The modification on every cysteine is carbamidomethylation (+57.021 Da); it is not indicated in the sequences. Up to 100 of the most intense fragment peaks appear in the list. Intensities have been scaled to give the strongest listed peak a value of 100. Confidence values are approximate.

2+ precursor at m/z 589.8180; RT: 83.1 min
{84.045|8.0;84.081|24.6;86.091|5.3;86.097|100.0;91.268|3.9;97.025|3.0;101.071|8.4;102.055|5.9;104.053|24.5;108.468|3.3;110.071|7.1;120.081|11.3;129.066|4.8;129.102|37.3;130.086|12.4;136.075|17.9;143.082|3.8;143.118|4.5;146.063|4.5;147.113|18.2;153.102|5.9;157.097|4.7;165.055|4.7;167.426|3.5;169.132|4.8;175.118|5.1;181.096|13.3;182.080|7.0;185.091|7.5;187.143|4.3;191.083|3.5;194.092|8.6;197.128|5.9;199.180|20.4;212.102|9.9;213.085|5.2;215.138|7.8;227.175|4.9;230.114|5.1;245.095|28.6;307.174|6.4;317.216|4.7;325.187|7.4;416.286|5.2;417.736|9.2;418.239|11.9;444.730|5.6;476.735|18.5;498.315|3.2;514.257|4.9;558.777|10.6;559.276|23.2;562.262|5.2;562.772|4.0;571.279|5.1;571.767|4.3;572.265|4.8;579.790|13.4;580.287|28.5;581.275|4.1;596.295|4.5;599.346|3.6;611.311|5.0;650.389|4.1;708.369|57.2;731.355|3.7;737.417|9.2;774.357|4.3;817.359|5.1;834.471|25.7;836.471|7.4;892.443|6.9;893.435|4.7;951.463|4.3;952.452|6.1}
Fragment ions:
147.113  y1 +K
514.257  y4 +GYF
611.311  y5 +P
708.369  y6 +P
952.452  y8 +PM[Oxidation]
476.735  y8++
227.175  b2 +LI
129.102  y1-H2O
130.086  y1-NH3
444.730  y8-CH4SO++
199.180  a2
562.262  internal-PPGYF
84.081  imm. K-NH3
86.097  imm. L/I
104.053  imm. M
120.081  imm. F
136.075  imm. Y
Peptide candidates:
  LIPM[Oxidation]PPGYFK (prob. 99%)
Formula: C58H87N11O13S
Monoisotopic mass: 1177.6206 Da
Error: +0.8 ppm
Matched intensity: 47%
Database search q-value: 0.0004
Taxon: Bacillus atrophaeus
Neutral mass: 1177.621 Da
Order not fixed by the main ion series: P3-M4, G7-F9

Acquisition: The sample was taken from Bacillus atrophaeus ATCC 9372. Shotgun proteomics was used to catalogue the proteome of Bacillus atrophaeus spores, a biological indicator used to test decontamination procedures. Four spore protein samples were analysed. Sample conditions: strain: ATCC 9372; material: spores; extract: SDS-PAGE single band, trypsin digest. Protease: trypsin. Spectra were acquired on Q Exactive HF.